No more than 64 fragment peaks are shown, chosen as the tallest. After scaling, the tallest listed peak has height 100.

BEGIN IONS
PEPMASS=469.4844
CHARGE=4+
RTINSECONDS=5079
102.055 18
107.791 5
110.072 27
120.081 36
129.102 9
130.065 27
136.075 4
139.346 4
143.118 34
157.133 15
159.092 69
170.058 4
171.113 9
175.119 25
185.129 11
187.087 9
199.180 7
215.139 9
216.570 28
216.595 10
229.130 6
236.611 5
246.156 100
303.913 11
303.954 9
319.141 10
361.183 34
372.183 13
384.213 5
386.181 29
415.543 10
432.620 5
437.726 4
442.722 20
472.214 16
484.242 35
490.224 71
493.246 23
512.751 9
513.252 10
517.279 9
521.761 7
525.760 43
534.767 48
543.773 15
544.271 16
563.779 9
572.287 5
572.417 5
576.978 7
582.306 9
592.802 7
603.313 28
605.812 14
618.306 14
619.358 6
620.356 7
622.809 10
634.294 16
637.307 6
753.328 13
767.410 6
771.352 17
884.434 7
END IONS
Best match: RDTFNHLTTWLEDAR (99%)
PTMs: none; Elemental formula: C82H123N25O26; Mass error: +0.7 ppm; Intensity explained: 60%; Bond coverage: 10 of 14; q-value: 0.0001; Organism: Mus musculus; Precursor neutral mass: 1873.908 Da
Ions assigned: 102.055 imm E, 110.072 imm H, 120.081 imm F, 159.092 imm W, 175.119 y1, 215.139 int. LT, 229.130 y2-NH3, 236.611 y4-H2O^2, 246.156 y2, 361.183 y3, 386.181 b6^2, 442.722 b7^2, 472.214 y4-H2O, 484.242 b8-H2O^2, 490.224 y4, 493.246 b8^2, 534.767 b9-H2O^2, 543.773 b9^2, 544.271 y9-NH3^2, 603.313 y5, 634.294 b5, 771.352 b6, 884.434 b7

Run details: This one is from Mus musculus. Sample conditions: genotype: wild type; health: healthy. Proteins were subjected to digestion with trypsin. Mass spectrometer Q Exactive HF-X, fragmentation HCD.